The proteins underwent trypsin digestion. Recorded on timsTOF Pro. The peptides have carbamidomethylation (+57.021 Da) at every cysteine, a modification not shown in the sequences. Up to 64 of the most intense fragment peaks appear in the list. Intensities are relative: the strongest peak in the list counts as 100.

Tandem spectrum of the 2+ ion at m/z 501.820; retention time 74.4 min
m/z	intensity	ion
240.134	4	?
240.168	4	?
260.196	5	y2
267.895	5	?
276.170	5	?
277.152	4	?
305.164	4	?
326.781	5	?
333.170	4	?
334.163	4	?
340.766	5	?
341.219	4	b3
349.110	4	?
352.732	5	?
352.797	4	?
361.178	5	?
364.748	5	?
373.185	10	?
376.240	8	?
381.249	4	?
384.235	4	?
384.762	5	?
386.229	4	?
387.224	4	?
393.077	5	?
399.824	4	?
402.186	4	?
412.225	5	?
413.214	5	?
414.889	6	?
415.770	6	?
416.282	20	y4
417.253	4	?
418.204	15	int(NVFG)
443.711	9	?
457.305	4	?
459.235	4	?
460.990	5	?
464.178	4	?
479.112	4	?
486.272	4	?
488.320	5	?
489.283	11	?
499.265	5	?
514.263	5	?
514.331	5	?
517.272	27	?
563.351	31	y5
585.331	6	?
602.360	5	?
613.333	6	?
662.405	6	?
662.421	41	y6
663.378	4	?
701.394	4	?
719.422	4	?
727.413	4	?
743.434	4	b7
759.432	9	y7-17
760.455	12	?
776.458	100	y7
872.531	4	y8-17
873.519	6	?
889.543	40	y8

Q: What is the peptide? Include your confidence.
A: ILNVFGVIK
Conf.: 99%
Runners-up: none found

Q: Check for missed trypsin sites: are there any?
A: No missed cleavages.

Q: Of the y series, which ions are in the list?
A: y2, y4, y5, y6, y7 and y8.

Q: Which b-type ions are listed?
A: b3 and b7.